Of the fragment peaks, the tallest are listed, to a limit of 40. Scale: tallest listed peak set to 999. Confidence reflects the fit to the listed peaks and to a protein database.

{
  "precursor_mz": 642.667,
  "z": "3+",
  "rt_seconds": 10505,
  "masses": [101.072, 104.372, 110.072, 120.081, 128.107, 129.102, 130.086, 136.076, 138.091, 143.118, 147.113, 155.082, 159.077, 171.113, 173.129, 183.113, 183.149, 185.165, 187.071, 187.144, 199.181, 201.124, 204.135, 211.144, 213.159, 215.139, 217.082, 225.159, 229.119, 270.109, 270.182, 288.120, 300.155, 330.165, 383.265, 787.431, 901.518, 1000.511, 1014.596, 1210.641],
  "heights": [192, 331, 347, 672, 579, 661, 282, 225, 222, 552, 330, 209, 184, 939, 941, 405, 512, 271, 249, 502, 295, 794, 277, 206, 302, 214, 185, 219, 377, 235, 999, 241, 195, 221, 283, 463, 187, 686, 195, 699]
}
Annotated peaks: immonium Q at 101.072, immonium F at 120.081, y1-H2O at 129.102, y1-NH3 at 130.086, y1 at 147.113, a2 at 173.129, b2-H2O at 183.113, b2 at 201.124, internal DAT-H2O at 270.109, internal DAT at 288.120, internal LDA at 300.155, internal TLD at 330.165, y8 at 1000.511, y10 at 1210.641
Suggested sequence: VTLDATDPISFQTDFKK (fairly confident, 90%)
PTMs: none; Molecular formula: C87H136N20O29; Theoretical neutral mass: 1924.9782 Da; Explained intensity: 41%; Bonds covered: 4 of 16

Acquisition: The sample was taken from Bordetella bronchiseptica. Sample conditions: material: cells; medium: Stainer-Scholte medium. Digest: trypsin. Note that the instrument was Q Exactive.